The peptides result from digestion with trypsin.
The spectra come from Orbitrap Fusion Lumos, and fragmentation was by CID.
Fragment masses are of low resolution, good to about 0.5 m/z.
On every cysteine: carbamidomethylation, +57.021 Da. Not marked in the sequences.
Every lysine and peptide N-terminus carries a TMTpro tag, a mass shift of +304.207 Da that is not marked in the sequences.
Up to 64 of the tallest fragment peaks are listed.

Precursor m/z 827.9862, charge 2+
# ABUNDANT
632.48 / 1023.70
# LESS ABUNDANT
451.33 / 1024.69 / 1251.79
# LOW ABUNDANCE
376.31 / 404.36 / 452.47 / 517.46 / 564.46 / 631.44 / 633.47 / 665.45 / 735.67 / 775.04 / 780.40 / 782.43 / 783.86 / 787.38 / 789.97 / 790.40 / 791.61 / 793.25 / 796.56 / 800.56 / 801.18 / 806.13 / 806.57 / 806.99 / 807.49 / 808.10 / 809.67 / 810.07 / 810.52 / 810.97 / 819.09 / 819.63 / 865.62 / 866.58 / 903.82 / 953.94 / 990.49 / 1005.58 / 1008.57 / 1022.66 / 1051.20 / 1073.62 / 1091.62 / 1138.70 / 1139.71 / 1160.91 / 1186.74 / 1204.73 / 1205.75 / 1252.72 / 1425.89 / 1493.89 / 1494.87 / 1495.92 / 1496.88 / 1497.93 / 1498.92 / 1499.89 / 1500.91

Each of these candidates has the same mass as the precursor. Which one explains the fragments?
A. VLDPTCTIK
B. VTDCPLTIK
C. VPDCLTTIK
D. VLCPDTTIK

Final answer: A, VLDPTCTIK.

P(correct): 99%
Peak identities: 376.31 a1, 404.36 b1, 451.33 y1, 452.47 y1 M+1, 517.46 b2, 564.46 y2, 632.48 b3, 633.47 b3 M+1, 665.45 y3, 807.49 y4-18, 819.09 precursor-18^2, 1005.58 y6-18, 1023.70 y6, 1024.69 y6 M+1, 1073.62 b7-18, 1091.62 b7, 1138.70 y7, 1139.71 y7 M+1, 1186.74 b8-18, 1204.73 b8, 1205.75 b8 M+1, 1251.79 y8, 1252.72 y8 M+1